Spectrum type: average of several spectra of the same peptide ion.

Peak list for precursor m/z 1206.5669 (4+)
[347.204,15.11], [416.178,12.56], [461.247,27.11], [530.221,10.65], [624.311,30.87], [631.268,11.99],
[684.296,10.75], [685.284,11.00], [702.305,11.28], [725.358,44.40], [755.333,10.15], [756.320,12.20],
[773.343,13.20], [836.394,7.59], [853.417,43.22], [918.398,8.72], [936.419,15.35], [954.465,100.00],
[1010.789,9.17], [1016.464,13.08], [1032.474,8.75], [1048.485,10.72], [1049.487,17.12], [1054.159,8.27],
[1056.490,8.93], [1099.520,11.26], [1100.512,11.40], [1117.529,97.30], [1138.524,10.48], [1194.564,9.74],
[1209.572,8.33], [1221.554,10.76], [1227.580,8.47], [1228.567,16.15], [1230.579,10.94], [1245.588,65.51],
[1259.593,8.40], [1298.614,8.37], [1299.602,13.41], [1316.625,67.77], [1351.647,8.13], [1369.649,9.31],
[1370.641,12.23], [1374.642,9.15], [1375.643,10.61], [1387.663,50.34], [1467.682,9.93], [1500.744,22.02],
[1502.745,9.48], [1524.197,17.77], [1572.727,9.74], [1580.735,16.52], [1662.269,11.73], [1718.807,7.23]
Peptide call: TDAQNTAAYIGN[Deamidated]GDRAETYTGGLKYDANNIYLAAQYTQTYNATR (0.90)
PTMs: deamidation on N12; Intensity explained: 85%; Species: Escherichia coli
Peak annotations:
y3 347.204
y4 461.247
y5 624.311
y6 725.358
y7 853.417
y8 954.465
y9 1117.529
y10 1245.588
y11 1316.625
y12 1387.663
y13 1500.744
b4 416.178
b5 530.221
b6 631.268
b7 702.305
b8 773.343
b10 1049.487
b29^2+ 1524.197
b29^3+ 1016.464
b30^2+ 1580.735
b30^3+ 1054.159
b31^2+ 1662.269
b32^2+ 1718.807
y7-NH3 836.394
y9-H2O 1099.520
y9-NH3 1100.512
y10-H2O 1227.580
y10-NH3 1228.567
y11-H2O 1298.614
y11-NH3 1299.602
y12-H2O 1369.649
y12-NH3 1370.641
b7-H2O 684.296
b7-NH3 685.284
b8-H2O 755.333
b8-NH3 756.320
b9-H2O 918.398
b10-NH3 1032.474

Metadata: Origin (species): Escherichia coli. Peptides were fragmented with HCD.